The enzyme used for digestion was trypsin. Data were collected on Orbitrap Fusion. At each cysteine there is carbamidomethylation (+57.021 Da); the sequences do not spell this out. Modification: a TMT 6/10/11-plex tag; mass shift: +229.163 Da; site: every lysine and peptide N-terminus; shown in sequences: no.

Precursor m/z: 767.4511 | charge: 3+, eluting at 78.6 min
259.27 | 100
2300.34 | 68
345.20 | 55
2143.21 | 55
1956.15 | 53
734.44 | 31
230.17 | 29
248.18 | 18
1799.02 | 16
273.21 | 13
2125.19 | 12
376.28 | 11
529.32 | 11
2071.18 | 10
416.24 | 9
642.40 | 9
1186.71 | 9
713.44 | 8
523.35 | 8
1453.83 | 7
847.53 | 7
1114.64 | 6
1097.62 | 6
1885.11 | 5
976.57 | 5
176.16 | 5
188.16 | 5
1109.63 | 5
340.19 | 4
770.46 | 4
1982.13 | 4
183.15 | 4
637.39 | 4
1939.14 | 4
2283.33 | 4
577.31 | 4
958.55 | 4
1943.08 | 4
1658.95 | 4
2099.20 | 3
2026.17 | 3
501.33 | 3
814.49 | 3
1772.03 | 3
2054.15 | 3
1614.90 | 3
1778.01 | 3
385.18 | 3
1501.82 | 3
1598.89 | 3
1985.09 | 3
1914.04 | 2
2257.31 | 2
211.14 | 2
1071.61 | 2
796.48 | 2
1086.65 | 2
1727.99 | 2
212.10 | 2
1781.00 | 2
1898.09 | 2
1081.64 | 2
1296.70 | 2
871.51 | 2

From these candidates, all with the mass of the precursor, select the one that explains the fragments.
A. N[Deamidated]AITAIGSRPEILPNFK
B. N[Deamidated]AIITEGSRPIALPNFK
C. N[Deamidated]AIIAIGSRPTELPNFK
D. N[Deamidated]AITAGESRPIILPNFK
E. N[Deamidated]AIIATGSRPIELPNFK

Candidate E.

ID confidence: 0.99
Fragment ions:
ion	m/z
y1	376.28
y2	523.35
y3	637.39
y4	734.44
y5	847.53
y6	976.57
y8	1186.71
y13	1658.95
y14	1772.03
y15	1885.11
y16	1956.15
b1	345.20
b2	416.24
b3	529.32
b4	642.40
b5	713.44
b6	814.49
b7	871.51
b8	958.55
b9	1114.64
b12	1453.83
b15	1778.01
y16-NH3	1939.14
b6-H2O	796.48
b9-NH3	1097.62
a3	501.33
a9	1086.65
p	2300.34
internal PIE	340.19
tag ion	230.17